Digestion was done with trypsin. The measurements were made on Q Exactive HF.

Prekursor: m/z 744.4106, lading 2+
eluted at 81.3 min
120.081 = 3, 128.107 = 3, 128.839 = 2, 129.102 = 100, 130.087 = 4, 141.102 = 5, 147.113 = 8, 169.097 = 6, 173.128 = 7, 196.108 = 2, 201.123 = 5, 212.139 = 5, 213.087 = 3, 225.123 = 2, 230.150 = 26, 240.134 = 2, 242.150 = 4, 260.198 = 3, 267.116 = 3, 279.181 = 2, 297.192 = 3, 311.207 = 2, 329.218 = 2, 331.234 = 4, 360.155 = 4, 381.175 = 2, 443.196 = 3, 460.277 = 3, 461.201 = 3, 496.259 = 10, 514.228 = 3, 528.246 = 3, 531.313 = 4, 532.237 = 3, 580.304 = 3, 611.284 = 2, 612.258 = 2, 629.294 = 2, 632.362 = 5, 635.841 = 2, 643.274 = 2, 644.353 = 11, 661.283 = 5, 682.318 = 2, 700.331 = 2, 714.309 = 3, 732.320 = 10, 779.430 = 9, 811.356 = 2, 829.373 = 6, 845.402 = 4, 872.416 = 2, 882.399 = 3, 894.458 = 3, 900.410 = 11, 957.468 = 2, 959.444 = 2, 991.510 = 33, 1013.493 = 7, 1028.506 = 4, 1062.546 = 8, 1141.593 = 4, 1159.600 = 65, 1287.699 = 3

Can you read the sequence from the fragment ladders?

Precursor record: m/z 744.4106 | charge 2+ | neutral mass 1486.807 Da.

y ladder (C-terminus first), start = water + proton (19.018):
y1 147.113: +128.095 = K
y2 260.198: +113.085 = L/I
y3 331.234: +71.036 = A
y4 460.277: +129.043 = E
y5 531.313: +71.036 = A
y6 632.362: +101.049 = T
y7 779.430: +147.068 = F
y8 894.458: +115.028 = D
y9 991.510: +97.052 = P
y10 1062.546: +71.036 = A
y11 1159.600: +97.054 = P
y12 1287.699: +128.099 = K
Subtract the last y ion from the whole peptide (MH+): 200.11 = tentatively L/I + S, or T + V, order unknown

We read the b series from the N-terminus, starting from a proton (1.007):
b2 201.123: +200.116 = tentatively L/I + S, or T + V, order unknown
b3 329.218: +128.095 = K

Sequence with mass gaps: <gap 200.116>KPAPDFTAEALK. Read L as L or I.

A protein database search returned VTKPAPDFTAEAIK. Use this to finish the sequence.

- VT: calculated 200.116, observed 200.116
Peptide mass: 1486.803 Da (calculated).

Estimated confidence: firm, 99%
Assignments: 120.081 is imm(F), 129.102 is y_1-18, 130.087 is y_1-17, 141.102 is PA-28 internal, 147.113 is y_1, 169.097 is PA internal, 173.128 is a_2, 201.123 is b_2, 212.139 is TK-18 internal, 213.087 is PD internal, 230.150 is TK internal, 260.198 is y_2, 297.192 is KPA internal, 311.207 is b_3-18, 329.218 is b_3, 331.234 is y_3, 360.155 is PDF internal, 381.175 is PAPD internal, 460.277 is y_4, 461.201 is PDFT internal, 496.259 is y_9^2+, 528.246 is PAPDF internal, 531.313 is y_5, 532.237 is PDFTA internal, 580.304 is y_11^2+, 629.294 is PAPDFT internal, 632.362 is y_6, 635.841 is y_12-17^2+, 644.353 is y_12^2+, 661.283 is PDFTAE internal, 779.430 is y_7, 894.458 is y_8, 991.510 is y_9, 1062.546 is y_10, 1141.593 is y_11-18, 1159.600 is y_11, 1287.699 is y_12